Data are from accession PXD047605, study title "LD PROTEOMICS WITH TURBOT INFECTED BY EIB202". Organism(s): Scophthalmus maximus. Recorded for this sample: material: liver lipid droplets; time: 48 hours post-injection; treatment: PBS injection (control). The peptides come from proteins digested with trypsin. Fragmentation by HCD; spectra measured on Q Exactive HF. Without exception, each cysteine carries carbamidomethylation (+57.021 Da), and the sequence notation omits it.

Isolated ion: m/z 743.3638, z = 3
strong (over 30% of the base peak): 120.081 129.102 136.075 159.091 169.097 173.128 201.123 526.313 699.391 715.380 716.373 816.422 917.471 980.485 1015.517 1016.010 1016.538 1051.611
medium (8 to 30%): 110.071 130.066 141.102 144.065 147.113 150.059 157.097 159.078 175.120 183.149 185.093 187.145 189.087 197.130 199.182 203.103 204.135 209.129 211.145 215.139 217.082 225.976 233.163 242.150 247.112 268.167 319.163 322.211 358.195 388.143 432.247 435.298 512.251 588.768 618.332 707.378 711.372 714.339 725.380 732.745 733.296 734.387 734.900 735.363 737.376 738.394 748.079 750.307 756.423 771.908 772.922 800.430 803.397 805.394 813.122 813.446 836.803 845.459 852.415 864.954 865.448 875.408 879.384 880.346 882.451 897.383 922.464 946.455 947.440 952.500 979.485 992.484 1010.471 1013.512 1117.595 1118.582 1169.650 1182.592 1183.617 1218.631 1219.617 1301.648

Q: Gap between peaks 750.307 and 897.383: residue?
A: Measured gap 147.076 versus residue mass 147.068: a match to phenylalanine (F).

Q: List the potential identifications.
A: DTNGSQFFITTVTTPWLDGK
Estimated confidence: 0.99

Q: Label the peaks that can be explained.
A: y1+ 147.113, y2+ 204.135, y3+ 319.163, y4+ 432.247, y5+ 618.332, y6+ 715.380, y6++ 358.195, y7+ 816.422, y8+ 917.471, y9+ 1016.538, y10+ 1117.595, y11+ 1218.631, y14++ 813.446, b2+ 217.082, b4+ 388.143, b7+ 750.307, b8+ 897.383, b9+ 1010.471, y1-H2O+ 129.102, b8-NH3+ 880.346, a2+ 189.087, precursor-H2O+++ 737.376, int(PWLD) 512.251, imm F 120.081, imm W 159.091

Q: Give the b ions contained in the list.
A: b2, b4, b7, b8 and b9.

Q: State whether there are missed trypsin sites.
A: No missed sites.

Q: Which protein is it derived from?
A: peptidylprolyl isomerase (SMAX5B_005108, A0A2U9BVW0), residues 447 to 466 (other genes whose proteins hold it: 1).